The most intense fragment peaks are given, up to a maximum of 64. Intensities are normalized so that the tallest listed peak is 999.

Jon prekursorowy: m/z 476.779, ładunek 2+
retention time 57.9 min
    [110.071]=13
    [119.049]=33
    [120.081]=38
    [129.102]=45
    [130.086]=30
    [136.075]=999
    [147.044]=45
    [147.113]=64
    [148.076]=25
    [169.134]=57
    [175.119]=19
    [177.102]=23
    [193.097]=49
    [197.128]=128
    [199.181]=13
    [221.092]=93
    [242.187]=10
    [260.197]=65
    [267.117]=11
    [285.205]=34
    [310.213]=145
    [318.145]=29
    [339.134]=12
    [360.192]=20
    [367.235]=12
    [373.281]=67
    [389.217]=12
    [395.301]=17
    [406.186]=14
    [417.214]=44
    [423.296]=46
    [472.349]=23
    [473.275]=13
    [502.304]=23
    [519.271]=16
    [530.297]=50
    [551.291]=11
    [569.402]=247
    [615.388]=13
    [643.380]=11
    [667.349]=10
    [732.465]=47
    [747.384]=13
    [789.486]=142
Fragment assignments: 129.102 y1-18; 130.086 y1-17; 136.075 Imm-Y; 147.113 y1; 169.134 int PV-28; 193.097 a2; 197.128 int PV; 221.092 b2; 242.187 y2-18; 260.197 y2; 285.205 y5^2; 310.213 int PVI; 318.145 int GYP; 360.192 int YPV; 373.281 y3; 417.214 int GYPV; 423.296 int PVIL; 472.349 y4; 473.275 int YPVI; 569.402 y5; 732.465 y6; 789.486 y7
Ranked matches:
1. YGYPVILK	0.99
PTMs: none; Monoisotopic mass: 951.5430 Da; Matched intensity: 85%; Bonds covered: 7 of 7; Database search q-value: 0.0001; Protein: Pyruvate carboxylase (GQ588_04750, A0A857DFD8); Organism: Dehalobacter restrictus; Observed mass: 951.543 Da

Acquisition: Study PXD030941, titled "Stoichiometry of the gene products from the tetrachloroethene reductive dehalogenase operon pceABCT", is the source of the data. In terms of species, the sample is from Dehalobacter restrictus. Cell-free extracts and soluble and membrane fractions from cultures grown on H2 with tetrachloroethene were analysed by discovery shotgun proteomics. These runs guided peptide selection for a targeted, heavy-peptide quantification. Proteolytic enzyme: trypsin. Tandem mass spectra were obtained on Orbitrap Exploris 480 by means of HCD fragmentation.